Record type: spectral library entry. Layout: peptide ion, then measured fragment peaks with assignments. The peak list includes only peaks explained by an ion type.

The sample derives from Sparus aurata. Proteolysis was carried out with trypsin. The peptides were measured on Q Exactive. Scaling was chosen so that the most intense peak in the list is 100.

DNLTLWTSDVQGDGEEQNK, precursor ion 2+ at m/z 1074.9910
159.0909,12.77 imm. W
202.0805,7.71 a2
230.0759,63.67 b2
261.1537,8.84 y2
343.1593,27.49 b3
372.1838,8.99 y3-NH3
389.2122,9.80 y3
426.1956,100.00 b4-H2O
444.2072,33.57 b4
518.2556,14.10 y4
539.2780,39.82 b5-H2O
557.2881,9.72 b5
704.3163,55.76 y6
743.3708,12.23 b6
819.3387,18.95 y7
844.4129,12.36 b7
876.3623,74.56 y8
986.4098,12.89 y9-H2O
987.3977,25.02 y9-NH3
1004.4229,16.48 y9
1103.4888,19.82 y10
1218.5150,18.88 y11
1305.5480,40.84 y12
1388.5807,9.95 y13-H2O
1406.5928,98.14 y13
1592.6705,53.37 y14
1705.7643,12.25 y15
Match probability: 99%